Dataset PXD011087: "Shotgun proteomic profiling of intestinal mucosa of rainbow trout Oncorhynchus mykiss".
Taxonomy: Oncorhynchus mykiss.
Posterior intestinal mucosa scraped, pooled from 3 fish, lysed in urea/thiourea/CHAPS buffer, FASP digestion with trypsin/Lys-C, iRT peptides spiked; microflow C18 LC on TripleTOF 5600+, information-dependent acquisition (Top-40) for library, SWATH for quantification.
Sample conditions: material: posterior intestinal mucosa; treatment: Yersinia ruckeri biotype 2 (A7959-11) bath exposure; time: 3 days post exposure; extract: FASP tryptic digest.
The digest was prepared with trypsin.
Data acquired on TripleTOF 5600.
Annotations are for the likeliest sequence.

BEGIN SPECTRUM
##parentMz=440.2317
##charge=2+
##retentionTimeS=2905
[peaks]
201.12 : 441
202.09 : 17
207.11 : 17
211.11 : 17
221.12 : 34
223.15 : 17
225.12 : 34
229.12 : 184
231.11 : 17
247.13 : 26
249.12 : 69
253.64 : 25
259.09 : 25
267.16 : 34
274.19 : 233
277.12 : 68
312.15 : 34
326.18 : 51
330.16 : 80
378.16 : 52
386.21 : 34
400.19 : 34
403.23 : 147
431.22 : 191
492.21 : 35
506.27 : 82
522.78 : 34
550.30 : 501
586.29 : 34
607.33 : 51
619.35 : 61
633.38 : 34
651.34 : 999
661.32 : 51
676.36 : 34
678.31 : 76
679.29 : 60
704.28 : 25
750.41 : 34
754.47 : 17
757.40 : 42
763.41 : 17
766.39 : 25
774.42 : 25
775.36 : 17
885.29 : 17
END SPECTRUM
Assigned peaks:
y2	274.19
y3	403.23
y4	550.30
y5	651.34
y5^2	326.18
b2	229.12
b3	330.16
b3-H2O	312.15
a2	201.12
prec-H2O^2	431.22
internal TF	249.12
internal FE	277.12
Matches: {"DLTFEVR": "85%", "something else": "15%"}
Calculated mass: 878.4498 Da
Matched intensity: 72%
Backbone bonds with an ion: 4 of 6
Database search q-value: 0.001